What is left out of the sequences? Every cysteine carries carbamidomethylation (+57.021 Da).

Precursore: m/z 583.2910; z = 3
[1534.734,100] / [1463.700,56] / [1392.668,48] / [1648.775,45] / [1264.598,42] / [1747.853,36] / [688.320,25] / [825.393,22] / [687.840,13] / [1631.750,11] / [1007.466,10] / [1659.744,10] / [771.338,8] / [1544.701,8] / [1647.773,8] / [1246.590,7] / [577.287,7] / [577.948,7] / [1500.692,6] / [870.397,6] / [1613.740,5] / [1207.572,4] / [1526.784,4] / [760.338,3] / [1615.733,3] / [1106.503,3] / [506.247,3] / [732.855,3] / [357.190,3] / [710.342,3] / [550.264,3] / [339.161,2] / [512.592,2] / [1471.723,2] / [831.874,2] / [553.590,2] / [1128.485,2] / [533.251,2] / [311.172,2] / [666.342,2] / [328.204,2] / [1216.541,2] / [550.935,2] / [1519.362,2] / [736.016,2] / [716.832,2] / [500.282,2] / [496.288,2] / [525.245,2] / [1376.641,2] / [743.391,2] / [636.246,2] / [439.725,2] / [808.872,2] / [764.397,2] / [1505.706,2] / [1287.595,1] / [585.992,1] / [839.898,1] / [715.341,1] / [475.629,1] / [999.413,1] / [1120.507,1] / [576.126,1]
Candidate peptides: unassigned

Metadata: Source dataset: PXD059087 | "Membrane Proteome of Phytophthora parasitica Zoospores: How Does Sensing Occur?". The sample material stems from Phytophthora nicotianae. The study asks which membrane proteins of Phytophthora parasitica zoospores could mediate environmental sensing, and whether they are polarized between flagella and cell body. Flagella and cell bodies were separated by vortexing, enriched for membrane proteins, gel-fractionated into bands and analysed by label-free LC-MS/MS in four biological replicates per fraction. Flagella and cell bodies separated, membrane proteins enriched (Mem-PER kit), SDS-PAGE gel bands trypsin-digested, C18 desalted; nanoElute C18 Aurora column, timsTOF Pro, positive DDA-PASEF, PEAKS label-free quantification. Experimental condition: material: zoospore cell body membrane fraction; time: zoospore stage; medium: V8 liquid medium, then 2% water agar for 7 days, zoospores released in water; extract: membrane-enriched (Mem-PER), SDS-PAGE gel band in-gel tryptic digest. Cleavage enzyme: trypsin. The spectra were recorded on timsTOF Pro.